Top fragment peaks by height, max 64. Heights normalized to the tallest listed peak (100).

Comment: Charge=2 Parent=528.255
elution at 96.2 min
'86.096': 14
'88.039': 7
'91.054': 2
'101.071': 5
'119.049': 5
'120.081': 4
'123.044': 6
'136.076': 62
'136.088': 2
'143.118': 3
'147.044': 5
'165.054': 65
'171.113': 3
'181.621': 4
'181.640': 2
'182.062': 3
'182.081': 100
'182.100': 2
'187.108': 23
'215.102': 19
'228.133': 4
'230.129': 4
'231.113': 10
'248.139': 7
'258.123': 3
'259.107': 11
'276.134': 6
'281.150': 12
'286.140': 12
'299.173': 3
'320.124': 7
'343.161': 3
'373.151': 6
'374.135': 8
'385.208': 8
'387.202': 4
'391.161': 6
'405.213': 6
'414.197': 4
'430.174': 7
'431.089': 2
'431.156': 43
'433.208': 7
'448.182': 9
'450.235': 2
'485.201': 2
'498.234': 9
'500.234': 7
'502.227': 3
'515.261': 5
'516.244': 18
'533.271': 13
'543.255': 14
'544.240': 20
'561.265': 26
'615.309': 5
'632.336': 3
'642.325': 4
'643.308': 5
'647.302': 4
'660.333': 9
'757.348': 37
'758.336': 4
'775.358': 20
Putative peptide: QFDGLVDVY (0.99)
Modifications: none; Elemental formula: C49H70N10O16; Explained intensity: 74%; Backbone bonds with an ion: 7 of 8; From protein: ADP,ATP carrier protein 1, mitochondrial (AAC1, P31167)
Assignments:
'86.096': 14 = L/I immonium
'88.039': 7 = D immonium
'91.054': 2 = n/a
'101.071': 5 = a1
'119.049': 5 = n/a
'120.081': 4 = F immonium
'123.044': 6 = n/a
'136.076': 62 = Y immonium
'136.088': 2 = n/a
'143.118': 3 = int(GL-CO)
'147.044': 5 = n/a
'165.054': 65 = n/a
'171.113': 3 = int(GL)
'181.621': 4 = n/a
'181.640': 2 = n/a
'182.062': 3 = n/a
'182.081': 100 = y1
'182.100': 2 = n/a
'187.108': 23 = int(VD-CO)
'215.102': 19 = int(VD)
'228.133': 4 = n/a
'230.129': 4 = n/a
'231.113': 10 = n/a
'248.139': 7 = a2
'258.123': 3 = b2-H2O
'259.107': 11 = b2-NH3
'276.134': 6 = b2
'281.150': 12 = y2
'286.140': 12 = int(DGL)
'299.173': 3 = n/a
'320.124': 7 = int(FDG)
'343.161': 3 = n/a
'373.151': 6 = b3-H2O
'374.135': 8 = b3-NH3
'385.208': 8 = int(DGLV)
'387.202': 4 = n/a
'391.161': 6 = b3
'405.213': 6 = n/a
'414.197': 4 = n/a
'430.174': 7 = b4-H2O
'431.089': 2 = n/a
'431.156': 43 = b4-NH3
'433.208': 7 = int(FDGL)
'448.182': 9 = b4
'450.235': 2 = n/a
'485.201': 2 = n/a
'498.234': 9 = n/a
'500.234': 7 = n/a
'502.227': 3 = n/a
'515.261': 5 = n/a
'516.244': 18 = n/a
'533.271': 13 = a5
'543.255': 14 = b5-H2O
'544.240': 20 = b5-NH3
'561.265': 26 = b5
'615.309': 5 = n/a
'632.336': 3 = a6
'642.325': 4 = b6-H2O
'643.308': 5 = b6-NH3
'647.302': 4 = n/a
'660.333': 9 = b6
'757.348': 37 = b7-H2O
'758.336': 4 = b7-NH3
'775.358': 20 = b7

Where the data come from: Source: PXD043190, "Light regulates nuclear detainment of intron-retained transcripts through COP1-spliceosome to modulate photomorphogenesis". The origin of the sample is Arabidopsis thaliana. Conditions of this sample: genotype: DCS2 overexpression (YFP tag); treatment: immunoprecipitation bait DCS2 (YFP tag). Proteins were proteolysed with trypsin. Note that the data were acquired on Orbitrap Fusion with HCD fragmentation.